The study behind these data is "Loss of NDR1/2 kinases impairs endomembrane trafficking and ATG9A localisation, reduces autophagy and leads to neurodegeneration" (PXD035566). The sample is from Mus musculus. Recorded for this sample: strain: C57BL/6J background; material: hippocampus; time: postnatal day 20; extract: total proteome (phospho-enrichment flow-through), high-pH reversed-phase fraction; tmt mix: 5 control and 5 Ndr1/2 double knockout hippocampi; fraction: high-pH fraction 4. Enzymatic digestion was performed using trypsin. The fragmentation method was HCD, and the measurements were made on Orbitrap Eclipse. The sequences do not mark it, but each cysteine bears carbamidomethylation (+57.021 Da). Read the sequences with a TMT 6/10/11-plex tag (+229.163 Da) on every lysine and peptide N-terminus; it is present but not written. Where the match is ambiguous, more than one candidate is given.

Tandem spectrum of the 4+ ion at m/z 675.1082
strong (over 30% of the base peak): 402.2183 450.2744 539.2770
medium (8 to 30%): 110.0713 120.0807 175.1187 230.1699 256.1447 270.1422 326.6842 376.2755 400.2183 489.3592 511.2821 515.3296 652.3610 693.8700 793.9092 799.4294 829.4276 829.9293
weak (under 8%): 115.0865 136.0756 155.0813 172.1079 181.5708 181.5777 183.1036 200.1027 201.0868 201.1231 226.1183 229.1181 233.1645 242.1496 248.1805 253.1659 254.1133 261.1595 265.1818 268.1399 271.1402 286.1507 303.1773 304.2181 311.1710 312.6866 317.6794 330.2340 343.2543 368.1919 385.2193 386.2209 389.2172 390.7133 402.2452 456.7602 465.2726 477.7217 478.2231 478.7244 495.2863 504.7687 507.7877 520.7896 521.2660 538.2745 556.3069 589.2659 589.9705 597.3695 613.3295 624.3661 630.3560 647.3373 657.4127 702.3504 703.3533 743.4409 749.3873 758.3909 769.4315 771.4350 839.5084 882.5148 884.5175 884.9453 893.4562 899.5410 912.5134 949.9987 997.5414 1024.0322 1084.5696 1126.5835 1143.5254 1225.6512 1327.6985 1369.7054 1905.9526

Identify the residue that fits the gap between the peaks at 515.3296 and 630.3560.
Difference 115.0264, in line with aspartate (D) (residue mass 115.0269).

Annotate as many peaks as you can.
175.1187 (y1 +R); 303.1773 (y2 +Q); 402.2452 (y3 +V); 515.3296 (y4 +I); 630.3560 (y5 +D); 899.5410 (y7 +IR); 450.2744 (y7++); 507.7877 (y8++ +D); 693.8700 (y12++); 758.3909 (y13++ +E); 793.9092 (y14++ +A); 829.4276 (y15++ +A); 893.4562 (y16++ +Q); 949.9987 (y17++ +L); 402.2183 (b2 +GD); 539.2770 (b3 +H); 270.1422 (b3++); 652.3610 (b4 +I); 326.6842 (b4++); 799.4294 (b5 +F); 400.2183 (b5++); 912.5134 (b6 +L); 456.7602 (b6++); 520.7896 (b7++ +Q); 556.3069 (b8++ +A); 286.1507 (y2-NH3); 385.2193 (y3-NH3); 613.3295 (y5-NH3); 769.4315 (y6-NH3); 882.5148 (y7-NH3); 997.5414 (y8-NH3); 1126.5835 (y9-NH3); 1225.6512 (y10-NH3); 1369.7054 (y12-NH3); 749.3873 (y13-H2O++); 884.9453 (y16-NH3++); 521.2660 (b3-H2O); 317.6794 (b4-H2O++); 647.3373 (b10-H2O++); 511.2821 (a3); 624.3661 (a4); 771.4350 (a5); 884.5175 (a6); 172.1079 (QA-CO internal); 200.1027 (QA internal); 201.0868 (AE internal); 201.1231 (VE-CO internal); 229.1181 (VE internal); 233.1645 (IF-CO internal); 242.1496 (LQ internal); 261.1595 (IF internal); 271.1402 (QAA internal); 389.2172 (FLQ internal); 110.0713 (immonium H); 120.0807 (immonium F); 230.1699 (whole tag); 829.9293 (y15++ isotope)

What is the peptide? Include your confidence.
1) GDHIFLQAAEGSVEDIRDIVQR [near certain, 99%]

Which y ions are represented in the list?
y1, y2, y3, y4, y5, y7, y8, y12, y13, y14, y15, y16 and y17.

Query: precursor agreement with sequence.
The calculated value is m/z 675.1094, and the resulting error is -1.8 ppm.